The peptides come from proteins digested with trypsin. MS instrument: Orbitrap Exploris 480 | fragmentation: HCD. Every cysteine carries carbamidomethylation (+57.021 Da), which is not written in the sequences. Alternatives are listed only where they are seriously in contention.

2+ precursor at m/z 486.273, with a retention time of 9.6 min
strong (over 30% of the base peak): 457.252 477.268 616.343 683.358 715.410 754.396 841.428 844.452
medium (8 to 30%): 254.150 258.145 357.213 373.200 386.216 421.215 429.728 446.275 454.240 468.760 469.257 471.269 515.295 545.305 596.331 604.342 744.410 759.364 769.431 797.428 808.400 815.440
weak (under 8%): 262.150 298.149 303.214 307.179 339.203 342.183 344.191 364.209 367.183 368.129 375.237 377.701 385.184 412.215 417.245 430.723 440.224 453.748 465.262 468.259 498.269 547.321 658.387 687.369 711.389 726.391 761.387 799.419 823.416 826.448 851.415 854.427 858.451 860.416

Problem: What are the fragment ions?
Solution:
b3-H2O: 254.150
y6^2: 307.179
y7-NH3^2: 342.183
y8-NH3^2: 377.701
y8^2: 386.216
y9-NH3^2: 421.215
y9^2: 429.728
y5-NH3: 440.224
y5: 457.252
parent-H2O^2: 477.268
b5-NH3: 498.269
b5: 515.295
y6-NH3: 596.331
y7-NH3: 683.358
b8: 726.391
y8-NH3: 754.396
a9: 769.431
b9: 797.428
y9-NH3: 841.428
y9: 858.451

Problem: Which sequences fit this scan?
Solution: LSASRPGGAR - very high

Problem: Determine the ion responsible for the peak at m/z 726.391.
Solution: Peak at m/z 726.391, assigned b8: the first 8 residues (LSASRPGG), charge 1+.

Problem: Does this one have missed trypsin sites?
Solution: Missed sites: 0.

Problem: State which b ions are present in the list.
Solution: b5, b8 and b9.

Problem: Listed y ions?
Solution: y5, y6, y8 and y9.